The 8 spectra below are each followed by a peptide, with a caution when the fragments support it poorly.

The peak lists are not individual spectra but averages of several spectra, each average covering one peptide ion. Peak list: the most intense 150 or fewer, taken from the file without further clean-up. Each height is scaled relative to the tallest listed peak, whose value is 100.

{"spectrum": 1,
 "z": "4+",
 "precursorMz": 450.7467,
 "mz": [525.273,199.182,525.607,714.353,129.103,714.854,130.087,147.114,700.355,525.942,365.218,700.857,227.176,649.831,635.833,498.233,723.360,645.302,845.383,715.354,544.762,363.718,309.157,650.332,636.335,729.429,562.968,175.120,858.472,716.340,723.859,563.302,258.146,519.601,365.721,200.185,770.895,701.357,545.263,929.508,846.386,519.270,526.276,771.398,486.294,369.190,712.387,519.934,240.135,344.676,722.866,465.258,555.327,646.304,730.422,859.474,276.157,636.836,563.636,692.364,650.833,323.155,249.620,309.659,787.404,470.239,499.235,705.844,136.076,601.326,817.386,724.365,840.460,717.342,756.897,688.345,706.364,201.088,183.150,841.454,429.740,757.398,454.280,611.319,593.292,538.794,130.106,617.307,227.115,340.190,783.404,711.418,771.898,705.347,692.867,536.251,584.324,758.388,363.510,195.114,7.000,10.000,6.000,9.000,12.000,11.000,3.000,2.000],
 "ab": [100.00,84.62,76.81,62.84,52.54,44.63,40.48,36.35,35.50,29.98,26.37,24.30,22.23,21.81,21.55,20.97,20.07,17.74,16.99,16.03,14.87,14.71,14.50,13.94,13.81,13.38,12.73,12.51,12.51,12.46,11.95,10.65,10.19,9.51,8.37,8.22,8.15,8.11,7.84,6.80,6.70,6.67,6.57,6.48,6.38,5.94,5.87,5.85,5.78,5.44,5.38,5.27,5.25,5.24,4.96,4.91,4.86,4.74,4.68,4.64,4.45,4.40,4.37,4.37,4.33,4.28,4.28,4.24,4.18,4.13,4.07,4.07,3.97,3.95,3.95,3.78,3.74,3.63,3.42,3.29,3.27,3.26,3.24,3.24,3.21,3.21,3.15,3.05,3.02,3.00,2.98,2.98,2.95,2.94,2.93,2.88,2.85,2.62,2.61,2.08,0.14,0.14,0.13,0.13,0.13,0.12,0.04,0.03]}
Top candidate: ILPRDEFAESRPLEK
Conf.: 99%
Alternatives: nothing close
Marked peaks: 525.273 -> y13+++ | 199.182 -> a2 | 525.607 -> y13+++ isotope | 129.103 -> y1-H2O | 130.087 -> y1-NH3 | 147.114 -> y1 | 525.942 -> y13+++ 2nd isotope | 365.218 -> y6++ | 227.176 -> b2 | 498.233 -> internal PRDE | 645.302 -> internal PRDEF | 729.429 -> y6 | 562.968 -> y14+++ | 858.472 -> y7 | 716.340 -> internal PRDEFA | 563.302 -> y14+++ isotope | 258.146 -> y2-H2O | 365.721 -> y6++ isotope | 200.185 -> a2 isotope | 929.508 -> y8 | 526.276 -> y13+++ 3rd isotope | 486.294 -> y4 | 369.190 -> internal PRD | 465.258 -> y8++ | 646.304 -> internal PRDEF isotope | 730.422 -> y6 isotope | 859.474 -> y7 isotope | 276.157 -> y2 | 563.636 -> y14+++ 2nd isotope | 787.404 -> y13++ | 470.239 -> internal ESRP | 499.235 -> internal PRDE isotope | 840.460 -> y7-H2O | 717.342 -> internal PRDEFA isotope | 201.088 -> internal AE | 841.454 -> y7-H2O isotope | 429.740 -> y7++ | 454.280 -> internal SRPL | 538.794 -> y9++ | 130.106 -> y1-H2O isotope | 340.190 -> internal PLE | 711.418 -> y6-H2O

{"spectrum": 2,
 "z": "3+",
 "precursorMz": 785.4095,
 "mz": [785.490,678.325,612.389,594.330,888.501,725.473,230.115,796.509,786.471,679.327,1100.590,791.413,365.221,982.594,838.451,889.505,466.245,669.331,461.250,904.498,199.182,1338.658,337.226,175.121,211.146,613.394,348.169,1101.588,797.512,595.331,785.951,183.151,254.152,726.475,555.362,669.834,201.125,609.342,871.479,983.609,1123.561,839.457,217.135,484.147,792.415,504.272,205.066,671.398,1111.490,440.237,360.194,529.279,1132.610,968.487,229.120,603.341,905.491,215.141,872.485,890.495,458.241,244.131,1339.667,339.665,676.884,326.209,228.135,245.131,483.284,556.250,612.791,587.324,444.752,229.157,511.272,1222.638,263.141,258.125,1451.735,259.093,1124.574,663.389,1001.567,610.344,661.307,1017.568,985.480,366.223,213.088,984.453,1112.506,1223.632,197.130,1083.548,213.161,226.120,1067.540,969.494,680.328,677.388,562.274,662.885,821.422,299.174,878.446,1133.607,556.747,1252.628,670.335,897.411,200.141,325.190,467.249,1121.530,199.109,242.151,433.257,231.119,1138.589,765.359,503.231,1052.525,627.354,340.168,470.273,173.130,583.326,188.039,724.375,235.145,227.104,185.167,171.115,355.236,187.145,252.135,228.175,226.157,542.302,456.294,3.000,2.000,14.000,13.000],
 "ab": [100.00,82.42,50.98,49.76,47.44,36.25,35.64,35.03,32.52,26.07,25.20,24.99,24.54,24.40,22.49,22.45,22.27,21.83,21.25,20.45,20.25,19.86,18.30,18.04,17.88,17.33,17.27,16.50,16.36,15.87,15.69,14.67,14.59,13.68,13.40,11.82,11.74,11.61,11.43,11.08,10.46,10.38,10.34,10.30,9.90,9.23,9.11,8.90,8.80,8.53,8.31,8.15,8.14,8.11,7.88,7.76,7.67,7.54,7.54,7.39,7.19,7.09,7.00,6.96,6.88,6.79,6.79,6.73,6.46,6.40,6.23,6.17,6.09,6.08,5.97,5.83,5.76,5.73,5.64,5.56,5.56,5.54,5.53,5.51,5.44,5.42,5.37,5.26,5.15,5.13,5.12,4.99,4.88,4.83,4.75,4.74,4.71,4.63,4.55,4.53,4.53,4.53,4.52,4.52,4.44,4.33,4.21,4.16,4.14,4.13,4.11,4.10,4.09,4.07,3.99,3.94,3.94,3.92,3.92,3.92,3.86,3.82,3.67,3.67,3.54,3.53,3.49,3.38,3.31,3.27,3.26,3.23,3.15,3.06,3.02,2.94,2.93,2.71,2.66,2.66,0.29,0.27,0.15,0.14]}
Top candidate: IIQSPHFNDAVDILIPDYQR
Conf.: 90%
Alternatives: nothing close
Marked peaks: 678.325 -> y5 | 679.327 -> y5 isotope | 791.413 -> y6 | 466.245 -> y3 | 669.331 -> b12++ | 904.498 -> y7 | 199.182 -> a2 | 337.226 -> b3-H2O | 175.121 -> y1 | 669.834 -> b12++ isotope | 1123.561 -> b10 | 792.415 -> y6 isotope | 1132.610 -> y9 | 905.491 -> y7 isotope | 339.665 -> y5++ | 1222.638 -> b11 | 1124.574 -> b10 isotope | 661.307 -> y5-NH3 | 1017.568 -> y8 | 1223.632 -> b11 isotope | 680.328 -> y5 2nd isotope | 1133.607 -> y9 isotope | 670.335 -> b12++ 2nd isotope | 467.249 -> y3 isotope | 1052.525 -> b9 | 340.168 -> y5++ isotope | 355.236 -> b3

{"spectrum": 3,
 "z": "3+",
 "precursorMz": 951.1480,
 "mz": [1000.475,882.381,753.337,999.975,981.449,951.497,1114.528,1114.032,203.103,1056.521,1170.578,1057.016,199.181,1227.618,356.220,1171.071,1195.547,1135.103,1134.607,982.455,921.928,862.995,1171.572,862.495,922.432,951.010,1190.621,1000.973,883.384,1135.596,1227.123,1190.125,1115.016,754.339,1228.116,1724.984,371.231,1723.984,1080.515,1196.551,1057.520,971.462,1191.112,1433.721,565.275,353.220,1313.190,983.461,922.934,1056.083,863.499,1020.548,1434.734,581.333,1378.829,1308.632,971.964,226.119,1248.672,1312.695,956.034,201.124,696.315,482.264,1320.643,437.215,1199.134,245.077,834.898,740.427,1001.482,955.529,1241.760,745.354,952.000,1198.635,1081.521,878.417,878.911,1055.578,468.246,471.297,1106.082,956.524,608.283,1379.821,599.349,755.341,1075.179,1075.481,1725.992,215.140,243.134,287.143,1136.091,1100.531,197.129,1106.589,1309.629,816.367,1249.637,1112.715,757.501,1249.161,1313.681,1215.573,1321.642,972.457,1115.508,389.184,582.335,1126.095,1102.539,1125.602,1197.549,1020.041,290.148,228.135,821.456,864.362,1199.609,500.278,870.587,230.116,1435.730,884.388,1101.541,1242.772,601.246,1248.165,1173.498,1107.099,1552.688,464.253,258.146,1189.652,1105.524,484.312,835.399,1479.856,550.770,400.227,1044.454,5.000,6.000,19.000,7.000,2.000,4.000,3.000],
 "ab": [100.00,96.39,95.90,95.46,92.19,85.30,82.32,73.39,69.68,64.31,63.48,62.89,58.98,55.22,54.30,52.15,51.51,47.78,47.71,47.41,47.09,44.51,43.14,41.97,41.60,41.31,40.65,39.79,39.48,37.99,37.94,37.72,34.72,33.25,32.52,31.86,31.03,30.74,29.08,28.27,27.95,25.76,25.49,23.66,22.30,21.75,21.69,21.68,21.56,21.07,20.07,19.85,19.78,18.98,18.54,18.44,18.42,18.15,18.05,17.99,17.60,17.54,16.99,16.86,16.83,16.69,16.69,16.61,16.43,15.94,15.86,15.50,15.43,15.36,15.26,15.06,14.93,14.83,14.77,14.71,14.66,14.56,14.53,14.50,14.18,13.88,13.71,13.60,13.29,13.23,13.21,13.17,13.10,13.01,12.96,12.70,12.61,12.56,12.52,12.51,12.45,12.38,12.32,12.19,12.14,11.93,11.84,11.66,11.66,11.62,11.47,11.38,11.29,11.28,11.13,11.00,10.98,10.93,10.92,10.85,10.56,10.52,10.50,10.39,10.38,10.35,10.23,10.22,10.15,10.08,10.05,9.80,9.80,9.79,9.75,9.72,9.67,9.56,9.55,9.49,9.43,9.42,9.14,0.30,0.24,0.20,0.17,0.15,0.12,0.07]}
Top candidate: IDGILLDLGVSSPQLDDAERGFSFMR
Conf.: 90%
Alternatives: nothing close
Marked peaks: 1000.475 -> y18++ isotope | 999.975 -> y18++ | 1114.528 -> y20++ isotope | 1114.032 -> y20++ | 1056.521 -> y19++ | 1170.578 -> y21++ | 1057.016 -> y19++ isotope | 1227.618 -> y22++ isotope | 1171.071 -> y21++ isotope | 921.928 -> y16++ | 1171.572 -> y21++ 2nd isotope | 922.432 -> y16++ isotope | 1000.973 -> y18++ 2nd isotope | 1227.123 -> y22++ | 1115.016 -> y20++ 2nd isotope | 1228.116 -> y22++ 2nd isotope | 1057.520 -> y19++ 2nd isotope | 971.462 -> y17++ | 922.934 -> y16++ 2nd isotope | 971.964 -> y17++ isotope | 201.124 -> a2 | 834.898 -> y14++ | 740.427 -> b7 | 1001.482 -> y18++ 3rd isotope | 878.417 -> y15++ | 878.911 -> y15++ isotope | 608.283 -> y10++ | 1100.531 -> y9 | 1215.573 -> y10 | 972.457 -> y17++ 2nd isotope | 1115.508 -> y20++ 3rd isotope | 1102.539 -> y9 2nd isotope | 1101.541 -> y9 isotope | 258.146 -> a3 | 1105.524 -> y20-NH3++ | 835.399 -> y14++ isotope | 550.770 -> y9++

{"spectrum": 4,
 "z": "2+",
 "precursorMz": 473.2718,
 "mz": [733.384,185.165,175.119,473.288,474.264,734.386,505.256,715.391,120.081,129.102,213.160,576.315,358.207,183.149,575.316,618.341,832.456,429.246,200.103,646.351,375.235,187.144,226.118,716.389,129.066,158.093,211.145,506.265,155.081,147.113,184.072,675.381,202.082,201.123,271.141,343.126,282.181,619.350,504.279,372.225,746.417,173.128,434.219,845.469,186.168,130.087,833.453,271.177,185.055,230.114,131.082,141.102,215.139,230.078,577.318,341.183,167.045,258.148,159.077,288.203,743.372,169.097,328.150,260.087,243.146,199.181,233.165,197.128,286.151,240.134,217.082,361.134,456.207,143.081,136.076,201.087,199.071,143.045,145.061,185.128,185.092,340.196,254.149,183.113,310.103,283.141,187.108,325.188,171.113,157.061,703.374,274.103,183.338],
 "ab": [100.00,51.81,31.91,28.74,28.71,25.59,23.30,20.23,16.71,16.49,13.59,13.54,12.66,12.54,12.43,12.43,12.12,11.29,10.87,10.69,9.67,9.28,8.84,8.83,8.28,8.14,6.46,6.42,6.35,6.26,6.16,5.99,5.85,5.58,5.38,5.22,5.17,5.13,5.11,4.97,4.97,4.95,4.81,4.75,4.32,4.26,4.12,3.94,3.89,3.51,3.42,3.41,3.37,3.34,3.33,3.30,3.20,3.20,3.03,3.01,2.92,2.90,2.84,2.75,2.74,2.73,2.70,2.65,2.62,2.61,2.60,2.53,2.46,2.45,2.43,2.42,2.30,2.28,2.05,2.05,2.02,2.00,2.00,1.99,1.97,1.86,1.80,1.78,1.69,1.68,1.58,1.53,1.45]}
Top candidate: IVSAAESLR
Conf.: 99%
Alternatives: nothing close
Marked peaks: 733.384 -> y7 | 185.165 -> a2 | 175.119 -> y1 | 734.386 -> y7 isotope | 213.160 -> b2 | 358.207 -> y3-NH3 | 575.316 -> y5 | 832.456 -> y8 | 646.351 -> y6 | 375.235 -> y3 | 158.093 -> y1-NH3 | 201.123 -> internal SL | 282.181 -> b3-H2O | 504.279 -> y4 | 173.128 -> internal SL-CO | 186.168 -> a2 isotope | 833.453 -> y8 isotope | 271.177 -> y2-NH3 | 230.114 -> internal SAA | 131.082 -> internal SA-CO | 258.148 -> internal VSA | 159.077 -> internal SA | 288.203 -> y2 | 169.097 -> internal VS-H2O | 240.134 -> internal VSA-H2O | 217.082 -> internal ES | 143.081 -> internal AA | 201.087 -> internal AE | 199.071 -> internal ES-H2O | 183.113 -> internal SL-H2O | 187.108 -> internal VS

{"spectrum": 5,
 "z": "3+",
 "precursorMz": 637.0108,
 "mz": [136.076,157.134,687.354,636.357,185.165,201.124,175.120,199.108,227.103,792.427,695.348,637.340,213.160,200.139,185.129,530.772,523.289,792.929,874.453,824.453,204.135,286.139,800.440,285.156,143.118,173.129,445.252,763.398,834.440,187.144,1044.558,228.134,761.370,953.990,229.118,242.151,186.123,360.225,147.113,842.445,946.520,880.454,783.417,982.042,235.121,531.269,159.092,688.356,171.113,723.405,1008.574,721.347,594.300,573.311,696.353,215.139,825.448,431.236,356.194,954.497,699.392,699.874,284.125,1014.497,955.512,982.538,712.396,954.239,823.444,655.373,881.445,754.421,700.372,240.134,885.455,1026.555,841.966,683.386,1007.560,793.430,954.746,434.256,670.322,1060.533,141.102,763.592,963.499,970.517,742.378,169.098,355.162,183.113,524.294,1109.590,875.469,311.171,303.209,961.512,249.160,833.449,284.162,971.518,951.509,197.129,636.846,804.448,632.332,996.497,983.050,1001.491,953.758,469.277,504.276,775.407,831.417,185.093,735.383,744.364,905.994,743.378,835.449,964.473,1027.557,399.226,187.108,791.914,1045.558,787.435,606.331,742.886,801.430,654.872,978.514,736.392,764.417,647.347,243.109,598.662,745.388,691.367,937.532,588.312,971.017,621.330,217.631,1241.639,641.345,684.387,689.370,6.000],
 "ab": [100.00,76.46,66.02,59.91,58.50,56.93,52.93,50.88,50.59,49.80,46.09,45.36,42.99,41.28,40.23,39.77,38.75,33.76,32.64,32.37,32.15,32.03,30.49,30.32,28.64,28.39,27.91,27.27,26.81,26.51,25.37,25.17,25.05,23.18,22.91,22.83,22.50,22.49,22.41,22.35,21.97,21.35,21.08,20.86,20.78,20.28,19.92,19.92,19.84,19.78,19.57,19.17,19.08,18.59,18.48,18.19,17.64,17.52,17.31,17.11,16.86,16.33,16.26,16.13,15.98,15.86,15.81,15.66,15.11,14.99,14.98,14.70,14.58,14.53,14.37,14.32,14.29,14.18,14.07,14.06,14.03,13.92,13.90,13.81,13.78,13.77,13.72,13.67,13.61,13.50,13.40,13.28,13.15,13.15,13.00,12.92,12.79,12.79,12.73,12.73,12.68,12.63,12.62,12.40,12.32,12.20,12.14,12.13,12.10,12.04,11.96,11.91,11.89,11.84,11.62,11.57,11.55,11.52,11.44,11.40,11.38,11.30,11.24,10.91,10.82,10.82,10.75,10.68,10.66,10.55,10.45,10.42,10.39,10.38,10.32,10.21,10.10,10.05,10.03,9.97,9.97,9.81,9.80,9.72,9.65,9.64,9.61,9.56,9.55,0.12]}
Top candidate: ISKEIIDFYINQGVNR
Conf.: 90%
Alternatives: nothing close
Marked peaks: 136.076 -> immonium Y | 687.354 -> y6 | 201.124 -> b2 | 175.120 -> y1 | 800.440 -> y7 | 285.156 -> internal QGV | 173.129 -> a2 | 445.252 -> y4 | 946.520 -> b8 | 783.417 -> y7-NH3 | 688.356 -> y6 isotope | 573.311 -> y5 | 356.194 -> internal INQ | 670.322 -> y6-NH3 | 963.499 -> y8 | 183.113 -> b2-H2O | 1109.590 -> b9 | 689.370 -> y6 2nd isotope

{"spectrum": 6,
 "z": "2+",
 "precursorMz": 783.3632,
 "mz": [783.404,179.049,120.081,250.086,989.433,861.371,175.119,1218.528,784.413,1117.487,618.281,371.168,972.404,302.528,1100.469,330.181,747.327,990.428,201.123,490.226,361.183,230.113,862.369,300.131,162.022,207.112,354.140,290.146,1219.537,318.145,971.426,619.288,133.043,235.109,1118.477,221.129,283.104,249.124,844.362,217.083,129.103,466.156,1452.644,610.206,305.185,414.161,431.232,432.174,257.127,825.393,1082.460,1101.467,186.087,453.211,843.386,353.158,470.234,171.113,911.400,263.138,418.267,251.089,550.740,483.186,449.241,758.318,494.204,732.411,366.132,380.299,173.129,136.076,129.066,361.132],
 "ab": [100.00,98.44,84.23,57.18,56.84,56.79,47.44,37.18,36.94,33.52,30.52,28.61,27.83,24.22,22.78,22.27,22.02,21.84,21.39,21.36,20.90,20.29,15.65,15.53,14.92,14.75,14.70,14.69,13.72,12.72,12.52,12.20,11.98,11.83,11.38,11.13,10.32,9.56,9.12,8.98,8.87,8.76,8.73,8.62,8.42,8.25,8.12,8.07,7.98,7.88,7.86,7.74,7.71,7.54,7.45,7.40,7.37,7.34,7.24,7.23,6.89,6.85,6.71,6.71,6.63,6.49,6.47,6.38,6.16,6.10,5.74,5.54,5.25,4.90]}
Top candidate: ISFTQQNEQEADR
Conf.: 99%
Alternatives: nothing close
Marked peaks: 120.081 -> immonium F | 989.433 -> y8 | 861.371 -> y7 | 175.119 -> y1 | 1218.528 -> y10 | 1117.487 -> y9 | 618.281 -> y5 | 371.168 -> internal QQN | 972.404 -> y8-NH3 | 1100.469 -> y9-NH3 | 330.181 -> b3-H2O | 747.327 -> y6 | 990.428 -> y8 isotope | 201.123 -> b2 | 490.226 -> y4 | 361.183 -> y3 | 230.113 -> internal TQ | 862.369 -> y7 isotope | 207.112 -> internal SF-CO | 290.146 -> y2 | 1219.537 -> y10 isotope | 971.426 -> y8-H2O | 619.288 -> y5 isotope | 235.109 -> internal SF | 1118.477 -> y9 isotope | 221.129 -> internal FT-CO | 249.124 -> internal FT | 1452.644 -> y12 | 431.232 -> b4-H2O | 257.127 -> internal QQ | 1101.467 -> y9-NH3 isotope | 550.740 -> y9-NH3++ | 449.241 -> b4 | 173.129 -> a2

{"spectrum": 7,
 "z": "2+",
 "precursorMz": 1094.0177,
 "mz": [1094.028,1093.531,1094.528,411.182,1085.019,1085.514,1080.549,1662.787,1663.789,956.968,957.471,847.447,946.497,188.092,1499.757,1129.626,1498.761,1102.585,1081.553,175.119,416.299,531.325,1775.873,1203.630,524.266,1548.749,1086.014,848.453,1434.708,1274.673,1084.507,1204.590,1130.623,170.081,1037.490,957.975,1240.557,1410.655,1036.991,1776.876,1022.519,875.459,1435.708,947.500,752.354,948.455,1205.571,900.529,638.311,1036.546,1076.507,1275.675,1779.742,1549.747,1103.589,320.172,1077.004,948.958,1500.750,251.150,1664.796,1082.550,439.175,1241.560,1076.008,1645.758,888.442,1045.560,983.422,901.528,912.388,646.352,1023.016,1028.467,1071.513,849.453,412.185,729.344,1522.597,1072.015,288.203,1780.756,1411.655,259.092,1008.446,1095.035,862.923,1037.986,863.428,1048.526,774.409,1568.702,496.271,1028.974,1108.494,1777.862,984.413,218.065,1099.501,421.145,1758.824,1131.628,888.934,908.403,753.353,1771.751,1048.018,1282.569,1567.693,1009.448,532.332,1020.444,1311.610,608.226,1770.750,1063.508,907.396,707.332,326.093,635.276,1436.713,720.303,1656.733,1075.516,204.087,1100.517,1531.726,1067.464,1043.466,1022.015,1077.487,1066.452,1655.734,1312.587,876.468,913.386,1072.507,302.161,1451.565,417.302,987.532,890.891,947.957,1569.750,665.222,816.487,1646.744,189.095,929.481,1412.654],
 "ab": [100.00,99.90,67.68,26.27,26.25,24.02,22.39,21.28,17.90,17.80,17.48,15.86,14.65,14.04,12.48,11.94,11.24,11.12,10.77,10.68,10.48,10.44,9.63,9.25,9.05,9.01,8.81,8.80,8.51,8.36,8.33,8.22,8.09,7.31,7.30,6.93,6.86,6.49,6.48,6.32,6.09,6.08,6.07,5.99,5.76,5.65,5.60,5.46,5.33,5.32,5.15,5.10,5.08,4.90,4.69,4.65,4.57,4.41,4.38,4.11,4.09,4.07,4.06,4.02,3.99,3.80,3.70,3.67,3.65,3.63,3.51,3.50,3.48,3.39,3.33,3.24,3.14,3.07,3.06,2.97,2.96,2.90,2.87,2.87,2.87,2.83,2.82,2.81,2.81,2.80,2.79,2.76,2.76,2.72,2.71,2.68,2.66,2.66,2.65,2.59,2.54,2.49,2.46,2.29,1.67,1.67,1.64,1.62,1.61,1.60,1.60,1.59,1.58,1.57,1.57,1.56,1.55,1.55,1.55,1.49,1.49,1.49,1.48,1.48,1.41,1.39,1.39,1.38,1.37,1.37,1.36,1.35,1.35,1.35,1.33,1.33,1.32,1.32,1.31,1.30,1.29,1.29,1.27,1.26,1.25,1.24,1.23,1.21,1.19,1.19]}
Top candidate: IC(+57.02)HLN(+0.98)NC(+57.02)ATGVATQDDKLR
Conf.: 80%
Alternatives: IC(+57.02)HLNN(+0.98)C(+57.02)ATGVATQDDKLR (20%)
The fragments leave the site open.
Marked peaks (first sequence): 1094.028 -> p++ | 1094.528 -> p++ isotope | 411.182 -> b3 | 1085.019 -> p-H2O++ | 1085.514 -> p-H2O++ isotope | 946.497 -> y8 | 1102.585 -> y10 | 175.119 -> y1 | 416.299 -> y3 | 531.325 -> y4 | 1203.630 -> y11 | 524.266 -> b4 | 1548.749 -> y14 | 1086.014 -> p-H2O++ 2nd isotope | 1434.708 -> y13 | 1274.673 -> y12 | 875.459 -> y7 | 1435.708 -> y13 isotope | 947.500 -> y8 isotope | 948.455 -> y17-H2O++ | 1275.675 -> y12 isotope | 1549.747 -> y14 isotope | 1103.589 -> y10 isotope | 948.958 -> y17-H2O++ isotope | 1645.758 -> y15-H2O | 1045.560 -> y9 | 646.352 -> y5 | 1028.467 -> y18-H2O++ | 412.185 -> b3 isotope | 288.203 -> y2 | 1095.035 -> p++ 2nd isotope | 774.409 -> y6 | 496.271 -> a4 | 1028.974 -> y18-H2O++ isotope | 984.413 -> b8 | 532.332 -> y4 isotope | 1436.713 -> y13 2nd isotope | 1531.726 -> y14-NH3 | 1312.587 -> b12 | 876.468 -> y7 isotope | 417.302 -> y3 isotope | 1646.744 -> y15-H2O isotope

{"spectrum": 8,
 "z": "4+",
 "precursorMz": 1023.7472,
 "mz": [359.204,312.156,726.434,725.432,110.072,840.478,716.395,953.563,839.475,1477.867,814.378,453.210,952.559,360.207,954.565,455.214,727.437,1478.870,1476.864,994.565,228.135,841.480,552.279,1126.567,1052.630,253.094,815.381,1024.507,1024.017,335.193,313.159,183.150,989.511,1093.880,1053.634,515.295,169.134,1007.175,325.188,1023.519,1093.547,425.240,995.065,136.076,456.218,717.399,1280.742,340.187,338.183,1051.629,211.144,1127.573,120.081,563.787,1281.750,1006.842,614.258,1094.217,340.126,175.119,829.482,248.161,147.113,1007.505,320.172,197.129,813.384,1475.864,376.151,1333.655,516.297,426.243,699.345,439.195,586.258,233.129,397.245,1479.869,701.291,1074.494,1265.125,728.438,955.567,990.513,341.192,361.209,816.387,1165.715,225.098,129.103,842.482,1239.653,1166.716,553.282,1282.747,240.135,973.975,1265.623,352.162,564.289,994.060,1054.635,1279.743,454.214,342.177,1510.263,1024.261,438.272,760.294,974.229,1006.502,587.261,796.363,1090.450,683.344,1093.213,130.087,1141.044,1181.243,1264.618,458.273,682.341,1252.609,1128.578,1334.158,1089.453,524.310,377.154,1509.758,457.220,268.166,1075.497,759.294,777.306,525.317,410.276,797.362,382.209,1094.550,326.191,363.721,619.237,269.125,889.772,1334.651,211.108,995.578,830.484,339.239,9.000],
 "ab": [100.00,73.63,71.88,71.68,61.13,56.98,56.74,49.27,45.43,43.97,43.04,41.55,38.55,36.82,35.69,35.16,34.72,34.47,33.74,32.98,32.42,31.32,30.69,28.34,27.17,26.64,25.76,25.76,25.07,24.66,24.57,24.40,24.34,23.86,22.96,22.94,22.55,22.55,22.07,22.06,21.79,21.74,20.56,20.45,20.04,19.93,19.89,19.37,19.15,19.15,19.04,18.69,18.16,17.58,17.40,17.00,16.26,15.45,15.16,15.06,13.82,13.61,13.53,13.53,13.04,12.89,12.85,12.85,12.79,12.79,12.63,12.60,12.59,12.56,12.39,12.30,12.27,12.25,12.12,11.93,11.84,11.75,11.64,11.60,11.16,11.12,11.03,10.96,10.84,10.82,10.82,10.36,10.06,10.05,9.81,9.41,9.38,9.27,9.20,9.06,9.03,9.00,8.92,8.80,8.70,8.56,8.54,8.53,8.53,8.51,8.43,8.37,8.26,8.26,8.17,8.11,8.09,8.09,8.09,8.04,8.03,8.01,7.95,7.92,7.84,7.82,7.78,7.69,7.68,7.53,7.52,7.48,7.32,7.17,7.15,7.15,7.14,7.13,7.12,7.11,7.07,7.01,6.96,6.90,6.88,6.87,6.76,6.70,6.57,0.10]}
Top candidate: ISHDVFDPYPAALHGQ(+0.98)FDSISMFYLLHC(+57.02)LPGNISTK
Conf.: 90%
Alternatives: nothing close
Marked peaks: 110.072 -> immonium H | 716.395 -> y7 | 814.378 -> b7 | 453.210 -> b4 | 552.279 -> b5 | 1126.567 -> y10 | 815.381 -> b7 isotope | 335.193 -> y3 | 989.511 -> y9 | 1093.880 -> y29+++ isotope | 1007.175 -> y27+++ isotope | 1093.547 -> y29+++ | 136.076 -> immonium Y | 717.399 -> y7 isotope | 338.183 -> b3 | 1127.573 -> y10 isotope | 120.081 -> immonium F | 563.787 -> y10++ | 1006.842 -> y27+++ | 1094.217 -> y29+++ 2nd isotope | 340.126 -> internal SHD | 829.482 -> y8 | 248.161 -> y2 | 147.113 -> y1 | 1007.505 -> y27+++ 2nd isotope | 320.172 -> b3-H2O | 376.151 -> internal DPY | 1333.655 -> y23++ | 699.345 -> b6 | 439.195 -> internal SHDV | 1074.494 -> b9 | 990.513 -> y9 isotope | 816.387 -> b7 2nd isotope | 129.103 -> y1-H2O | 1239.653 -> y11 | 553.282 -> b5 isotope | 240.135 -> internal PAA | 352.162 -> internal HDV | 564.289 -> y10++ isotope | 454.214 -> b4 isotope | 1510.263 -> y27++ isotope | 796.363 -> b7-H2O | 130.087 -> y1-NH3 | 1141.044 -> b21-H2O++ | 1128.578 -> y10 2nd isotope | 1334.158 -> y23++ isotope | 1509.758 -> y27++ | 268.166 -> internal LPG | 1075.497 -> b9 isotope | 797.362 -> b7-H2O isotope | 382.209 -> internal LPGN | 1094.550 -> y29+++ 3rd isotope | 269.125 -> internal PGN | 1334.651 -> y23++ 2nd isotope | 830.484 -> y8 isotope

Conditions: The sample under study is from Escherichia coli. The fragmentation method was HCD.